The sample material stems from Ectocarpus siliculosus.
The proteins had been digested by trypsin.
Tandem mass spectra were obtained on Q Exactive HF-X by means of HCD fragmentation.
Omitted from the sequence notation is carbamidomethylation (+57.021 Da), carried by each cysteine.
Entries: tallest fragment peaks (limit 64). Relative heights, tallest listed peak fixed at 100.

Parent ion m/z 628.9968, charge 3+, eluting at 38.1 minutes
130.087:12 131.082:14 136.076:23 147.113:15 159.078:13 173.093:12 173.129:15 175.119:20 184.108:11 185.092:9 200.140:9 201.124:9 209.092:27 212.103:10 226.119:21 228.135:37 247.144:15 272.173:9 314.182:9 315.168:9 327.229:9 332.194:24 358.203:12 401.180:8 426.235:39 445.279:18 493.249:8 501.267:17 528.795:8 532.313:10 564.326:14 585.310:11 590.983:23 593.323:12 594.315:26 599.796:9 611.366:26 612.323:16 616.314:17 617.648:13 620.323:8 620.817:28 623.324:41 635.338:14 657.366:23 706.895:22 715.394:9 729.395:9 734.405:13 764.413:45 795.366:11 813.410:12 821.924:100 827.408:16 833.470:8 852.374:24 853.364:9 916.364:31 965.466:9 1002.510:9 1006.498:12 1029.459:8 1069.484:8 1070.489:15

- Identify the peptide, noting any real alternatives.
  NKDDVKEILDETGRPR, 0.99

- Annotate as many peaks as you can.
  175.119 [y1]; 272.173 [y2]; 715.394 [y6]; 528.795 [y9++]; 593.323 [y10++]; 657.366 [y11++]; 706.895 [y12++]; 764.413 [y13++]; 821.924 [y14++]; 590.983 [y15+++]; 813.410 [y14-NH3++]; 226.119 [b2-NH3]; 623.324 [parent-NH3+++]